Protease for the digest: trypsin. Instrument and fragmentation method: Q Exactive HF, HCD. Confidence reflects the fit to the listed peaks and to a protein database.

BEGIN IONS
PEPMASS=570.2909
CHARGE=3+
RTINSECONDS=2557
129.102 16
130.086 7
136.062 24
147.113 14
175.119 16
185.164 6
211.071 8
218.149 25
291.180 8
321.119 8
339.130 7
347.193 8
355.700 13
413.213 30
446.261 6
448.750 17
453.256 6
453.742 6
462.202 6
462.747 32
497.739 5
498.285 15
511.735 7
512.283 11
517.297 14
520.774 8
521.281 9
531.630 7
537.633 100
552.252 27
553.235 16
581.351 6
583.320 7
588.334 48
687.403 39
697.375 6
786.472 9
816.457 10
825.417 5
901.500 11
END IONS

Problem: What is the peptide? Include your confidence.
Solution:
* GGRVT(+79.97)KEDVVAAVEAK	0.99

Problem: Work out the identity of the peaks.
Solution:
* 129.102 = y1-H2O
* 130.086 = y1-NH3
* 147.113 = y1
* 218.149 = y2
* 291.180 = b6-H3PO4 2+
* 347.193 = y3
* 355.700 = b7-H3PO4 2+
* 413.213 = b8-H3PO4 2+
* 446.261 = y4
* 453.256 = b5-H3PO4
* 462.202 = b8 2+
* 462.747 = b9-H3PO4 2+
* 511.735 = b9 2+
* 512.283 = b10-H3PO4 2+
* 517.297 = y5
* 537.633 = parent-H3PO4 3+
* 581.351 = b6-H3PO4
* 583.320 = b12-H3PO4 2+
* 588.334 = y6
* 687.403 = y7
* 697.375 = b14-H3PO4 2+
* 786.472 = y8
* 825.417 = b8-H3PO4
* 901.500 = y9

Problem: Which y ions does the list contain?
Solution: y1, y2, y3, y4, y5, y6, y7, y8 and y9.

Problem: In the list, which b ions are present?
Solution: b8 and b9.

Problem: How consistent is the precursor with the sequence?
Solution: That is an error of -2.8 ppm, since the calculated m/z is 570.2925.